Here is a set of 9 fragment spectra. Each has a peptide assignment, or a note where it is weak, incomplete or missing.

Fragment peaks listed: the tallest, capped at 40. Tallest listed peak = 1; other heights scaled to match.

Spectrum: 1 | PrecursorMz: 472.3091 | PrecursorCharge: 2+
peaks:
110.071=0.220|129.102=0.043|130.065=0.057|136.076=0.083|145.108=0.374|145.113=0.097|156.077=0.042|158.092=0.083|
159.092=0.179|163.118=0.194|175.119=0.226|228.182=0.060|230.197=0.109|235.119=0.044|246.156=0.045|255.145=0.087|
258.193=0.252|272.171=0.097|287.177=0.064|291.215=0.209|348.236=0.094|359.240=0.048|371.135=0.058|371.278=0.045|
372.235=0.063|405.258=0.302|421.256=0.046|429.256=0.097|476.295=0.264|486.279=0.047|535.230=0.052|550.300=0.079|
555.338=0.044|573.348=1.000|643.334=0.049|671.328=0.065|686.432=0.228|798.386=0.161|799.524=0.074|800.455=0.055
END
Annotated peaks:
mz,ion
145.108,tag ion
230.197,a1
258.193,b1
287.177,y5++
291.215,y1
348.236,y2
371.278,b2
405.258,y3
476.295,y4
573.348,y5
686.432,y6
First choice: (+144.10)-ILPAGGK(+144.10), 90%
Protein: Protein Niban 1 (Niban1, Q3UW53)
Residues: 118-124
Order not fixed by the main ion series: none

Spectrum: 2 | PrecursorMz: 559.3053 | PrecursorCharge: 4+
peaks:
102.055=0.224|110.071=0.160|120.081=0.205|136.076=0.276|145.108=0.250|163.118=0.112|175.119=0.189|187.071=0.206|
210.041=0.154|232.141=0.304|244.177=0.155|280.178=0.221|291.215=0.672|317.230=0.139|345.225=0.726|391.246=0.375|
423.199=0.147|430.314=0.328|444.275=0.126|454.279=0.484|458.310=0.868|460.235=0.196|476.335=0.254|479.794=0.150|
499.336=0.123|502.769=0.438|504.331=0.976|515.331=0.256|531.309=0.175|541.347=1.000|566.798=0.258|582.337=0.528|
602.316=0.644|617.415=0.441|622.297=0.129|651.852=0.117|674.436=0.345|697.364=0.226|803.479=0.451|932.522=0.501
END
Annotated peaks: none made
First choice: unknown

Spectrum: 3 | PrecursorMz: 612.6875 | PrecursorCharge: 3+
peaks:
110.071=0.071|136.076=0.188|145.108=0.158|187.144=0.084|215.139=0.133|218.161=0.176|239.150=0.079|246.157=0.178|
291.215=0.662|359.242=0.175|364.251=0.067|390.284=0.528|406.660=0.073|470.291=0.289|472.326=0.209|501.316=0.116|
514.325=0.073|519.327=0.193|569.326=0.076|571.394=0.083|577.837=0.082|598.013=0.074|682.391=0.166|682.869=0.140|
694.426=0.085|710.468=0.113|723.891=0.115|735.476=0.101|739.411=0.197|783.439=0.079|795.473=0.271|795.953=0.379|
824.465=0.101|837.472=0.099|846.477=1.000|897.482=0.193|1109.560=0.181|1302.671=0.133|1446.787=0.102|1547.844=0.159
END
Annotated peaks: none made
First choice: unknown

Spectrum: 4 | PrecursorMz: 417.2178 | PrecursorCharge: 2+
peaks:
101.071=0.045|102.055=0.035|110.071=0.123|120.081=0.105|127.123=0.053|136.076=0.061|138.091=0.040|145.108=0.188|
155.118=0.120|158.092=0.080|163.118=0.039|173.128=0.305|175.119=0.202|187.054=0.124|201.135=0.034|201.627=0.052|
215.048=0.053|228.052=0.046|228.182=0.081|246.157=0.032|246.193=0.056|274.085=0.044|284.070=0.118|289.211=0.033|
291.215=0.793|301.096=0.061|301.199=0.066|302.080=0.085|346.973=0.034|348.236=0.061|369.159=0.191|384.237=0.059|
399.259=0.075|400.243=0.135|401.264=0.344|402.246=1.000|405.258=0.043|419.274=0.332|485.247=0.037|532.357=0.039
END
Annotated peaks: none made
First choice: unassigned

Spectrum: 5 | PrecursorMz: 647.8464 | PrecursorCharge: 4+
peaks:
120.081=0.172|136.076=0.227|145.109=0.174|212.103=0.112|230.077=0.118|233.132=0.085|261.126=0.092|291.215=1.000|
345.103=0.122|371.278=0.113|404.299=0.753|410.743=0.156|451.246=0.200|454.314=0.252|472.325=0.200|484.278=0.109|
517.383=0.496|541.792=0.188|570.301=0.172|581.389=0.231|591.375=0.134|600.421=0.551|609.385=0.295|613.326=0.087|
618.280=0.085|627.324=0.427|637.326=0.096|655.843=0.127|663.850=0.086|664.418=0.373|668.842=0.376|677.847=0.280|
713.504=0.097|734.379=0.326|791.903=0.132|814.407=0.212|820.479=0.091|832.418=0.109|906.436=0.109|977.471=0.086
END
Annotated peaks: none made
First choice: no confident match

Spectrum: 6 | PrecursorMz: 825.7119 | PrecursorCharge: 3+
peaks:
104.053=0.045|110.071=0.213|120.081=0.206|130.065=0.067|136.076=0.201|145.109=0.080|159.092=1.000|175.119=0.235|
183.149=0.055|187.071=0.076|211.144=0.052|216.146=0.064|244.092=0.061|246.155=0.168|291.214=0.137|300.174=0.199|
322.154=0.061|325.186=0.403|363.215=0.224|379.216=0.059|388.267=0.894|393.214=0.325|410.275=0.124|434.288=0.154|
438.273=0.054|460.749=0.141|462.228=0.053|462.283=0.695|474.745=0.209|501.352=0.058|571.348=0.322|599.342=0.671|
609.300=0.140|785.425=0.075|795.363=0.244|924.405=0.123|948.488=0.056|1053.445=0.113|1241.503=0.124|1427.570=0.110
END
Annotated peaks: none made
First choice: unknown

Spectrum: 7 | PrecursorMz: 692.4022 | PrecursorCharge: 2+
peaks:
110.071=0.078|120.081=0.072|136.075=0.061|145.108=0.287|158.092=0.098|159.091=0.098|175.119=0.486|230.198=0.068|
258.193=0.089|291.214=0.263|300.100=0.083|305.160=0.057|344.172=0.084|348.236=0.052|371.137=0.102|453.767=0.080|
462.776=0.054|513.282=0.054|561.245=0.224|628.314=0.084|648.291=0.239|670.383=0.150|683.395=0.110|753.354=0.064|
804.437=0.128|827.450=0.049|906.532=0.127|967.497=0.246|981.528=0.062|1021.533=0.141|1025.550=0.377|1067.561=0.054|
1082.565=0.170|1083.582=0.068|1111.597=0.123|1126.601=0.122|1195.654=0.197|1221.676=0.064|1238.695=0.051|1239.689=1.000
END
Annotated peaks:
mz,ion
136.075,imm. Y
145.108,tag ion
158.092,y1-NH3
159.091,imm. W
175.119,y1
344.172,y2-NH3
453.767,b6-H2O++
462.776,b6++
683.395,prec-H2O++
804.437,y7
906.532,b6-H2O
967.497,y8
First choice: (+144.10)-K(+144.10)YGSVTVWR, 85%; or something unlisted, 15%
Protein: Serine/threonine-protein phosphatase 4 catalytic subunit (Ppp4c, P97470)
Residues: 133-141
Order not fixed by the main ion series: G3-T6, V7-W8

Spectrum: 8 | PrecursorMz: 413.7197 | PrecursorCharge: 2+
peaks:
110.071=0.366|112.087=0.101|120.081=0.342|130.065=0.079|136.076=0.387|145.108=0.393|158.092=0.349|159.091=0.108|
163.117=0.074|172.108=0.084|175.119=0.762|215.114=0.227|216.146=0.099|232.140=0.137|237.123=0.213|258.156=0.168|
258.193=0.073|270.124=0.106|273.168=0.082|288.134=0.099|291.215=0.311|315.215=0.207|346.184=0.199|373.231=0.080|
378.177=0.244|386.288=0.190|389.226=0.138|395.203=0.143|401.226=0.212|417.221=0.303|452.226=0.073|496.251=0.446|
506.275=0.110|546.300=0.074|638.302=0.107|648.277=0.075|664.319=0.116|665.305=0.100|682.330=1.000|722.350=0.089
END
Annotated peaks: none made
First choice: no reliable match

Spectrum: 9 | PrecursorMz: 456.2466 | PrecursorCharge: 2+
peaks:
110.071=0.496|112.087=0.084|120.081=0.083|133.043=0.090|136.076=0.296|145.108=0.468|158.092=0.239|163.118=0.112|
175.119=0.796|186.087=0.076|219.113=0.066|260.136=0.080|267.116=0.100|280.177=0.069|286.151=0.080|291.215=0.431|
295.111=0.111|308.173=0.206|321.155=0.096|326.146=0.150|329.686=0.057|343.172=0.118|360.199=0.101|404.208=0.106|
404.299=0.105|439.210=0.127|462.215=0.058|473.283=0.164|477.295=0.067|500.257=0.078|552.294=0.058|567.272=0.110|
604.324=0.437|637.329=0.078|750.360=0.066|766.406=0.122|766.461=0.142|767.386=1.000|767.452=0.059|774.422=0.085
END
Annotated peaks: none made
First choice: unknown

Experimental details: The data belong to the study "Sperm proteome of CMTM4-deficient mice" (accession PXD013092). The sample was prepared from Mus musculus. Proteins were digested with trypsin. MS used: Q Exactive.